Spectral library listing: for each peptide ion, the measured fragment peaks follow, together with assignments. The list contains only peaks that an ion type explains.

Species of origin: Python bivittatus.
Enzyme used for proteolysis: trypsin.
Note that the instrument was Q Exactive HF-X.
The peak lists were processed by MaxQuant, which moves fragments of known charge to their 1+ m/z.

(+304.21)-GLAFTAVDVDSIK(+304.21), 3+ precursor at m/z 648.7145
120.08 31 Imm-F
143.12 4 int AV-CO
171.11 5 int AV
173.09 5 int TA
187.11 10 int VD-CO
215.10 12 int VD
286.14 9 int AVD
305.21 6 whole tag
362.24 4 b1
387.19 7 int TAVD
451.32 100 y1
475.32 19 b2
546.36 54 b3
564.40 20 y2
651.44 30 y3
665.43 4 a4
693.43 47 b4
748.45 6 y4-H2O
766.46 35 y4
776.46 98 b5-H2O
794.47 44 b5
847.50 53 b6-H2O
865.51 50 b6
964.58 11 b7
980.56 10 y6
1079.61 28 b8
Assignment confidence: 0.99